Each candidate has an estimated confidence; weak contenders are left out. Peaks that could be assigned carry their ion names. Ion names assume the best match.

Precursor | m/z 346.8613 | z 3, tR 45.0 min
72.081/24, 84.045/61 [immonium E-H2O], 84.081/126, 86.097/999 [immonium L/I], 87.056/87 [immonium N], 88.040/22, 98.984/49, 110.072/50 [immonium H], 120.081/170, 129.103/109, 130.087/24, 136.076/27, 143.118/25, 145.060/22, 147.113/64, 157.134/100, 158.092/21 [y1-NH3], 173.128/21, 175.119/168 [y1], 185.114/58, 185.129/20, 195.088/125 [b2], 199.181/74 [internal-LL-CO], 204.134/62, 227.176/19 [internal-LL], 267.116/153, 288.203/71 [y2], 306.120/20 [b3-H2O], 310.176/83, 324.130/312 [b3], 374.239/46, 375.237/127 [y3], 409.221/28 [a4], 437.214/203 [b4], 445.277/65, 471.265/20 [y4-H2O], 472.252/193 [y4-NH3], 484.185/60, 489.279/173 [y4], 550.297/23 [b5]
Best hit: GHELLNSLR
Match probability: 0.99
Theoretical neutral mass: 1037.5618 Da
Precursor mass error: +0.3 ppm
Bonds covered: 7 of 8
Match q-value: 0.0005
Order not fixed by the main ion series: G1-H2

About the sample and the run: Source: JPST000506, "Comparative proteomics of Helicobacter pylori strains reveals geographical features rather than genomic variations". Sample details: organism: Helicobacter pylori. Enzymatic digestion was performed using trypsin.